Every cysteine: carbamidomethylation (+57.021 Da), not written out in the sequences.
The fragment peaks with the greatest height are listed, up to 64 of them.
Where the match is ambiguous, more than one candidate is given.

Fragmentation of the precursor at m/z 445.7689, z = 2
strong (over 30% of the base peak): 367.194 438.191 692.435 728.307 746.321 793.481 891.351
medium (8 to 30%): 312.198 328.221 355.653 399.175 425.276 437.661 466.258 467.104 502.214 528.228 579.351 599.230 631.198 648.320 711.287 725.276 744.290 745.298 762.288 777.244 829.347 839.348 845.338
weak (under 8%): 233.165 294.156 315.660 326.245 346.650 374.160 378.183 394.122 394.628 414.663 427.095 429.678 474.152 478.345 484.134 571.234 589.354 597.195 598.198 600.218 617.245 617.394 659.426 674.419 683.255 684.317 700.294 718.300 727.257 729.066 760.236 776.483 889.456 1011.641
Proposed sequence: PTLLVYGK
Match confidence: 99%
Modifications: none | Calculated monoisotopic mass: 889.5273 Da | Matched intensity: 20% | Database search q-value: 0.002 | From protein: DNA-directed RNA polymerase subunit beta' (rpoC, A5FIJ4) | Organism: Flavobacterium johnsoniae | Precursor neutral mass: 889.523 Da | Specificity: one end was not made by the enzyme | Residues whose order the peaks leave open: Y6-K8
Fragment assignments: 367.194 (y3), 579.351 (y5), 692.435 (y6), 793.481 (y7), 425.276 (b4), 326.245 (internal LLV), 328.221 (internal TLL)

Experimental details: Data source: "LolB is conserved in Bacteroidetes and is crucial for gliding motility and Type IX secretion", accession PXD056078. The sample derives from Flavobacterium johnsoniae. Proteins were digested with trypsin. Run on timsTOF Pro.